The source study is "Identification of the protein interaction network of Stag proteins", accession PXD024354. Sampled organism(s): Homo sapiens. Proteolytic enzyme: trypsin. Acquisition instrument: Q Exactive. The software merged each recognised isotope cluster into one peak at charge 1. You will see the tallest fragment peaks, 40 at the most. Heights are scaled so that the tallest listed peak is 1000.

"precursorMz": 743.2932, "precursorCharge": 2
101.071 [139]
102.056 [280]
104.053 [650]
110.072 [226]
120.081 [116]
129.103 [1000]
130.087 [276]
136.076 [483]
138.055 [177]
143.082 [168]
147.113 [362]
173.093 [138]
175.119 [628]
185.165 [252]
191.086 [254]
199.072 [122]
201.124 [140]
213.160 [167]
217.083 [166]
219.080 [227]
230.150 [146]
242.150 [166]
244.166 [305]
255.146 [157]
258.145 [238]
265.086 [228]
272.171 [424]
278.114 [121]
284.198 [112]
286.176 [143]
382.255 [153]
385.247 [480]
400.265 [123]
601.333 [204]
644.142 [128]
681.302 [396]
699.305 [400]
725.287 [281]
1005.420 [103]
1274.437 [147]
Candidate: ATSSHFSASEESMD
Confidence: 0.55
Lower-ranked matches: another sequence or form 0.45
Precursor neutral mass: 1484.572 Da
Annotated peaks: 102.056: E immonium, 104.053: M immonium, 110.072: H immonium, 120.081: F immonium, 173.093: b2+, 265.086: y2+, 1005.420: b10+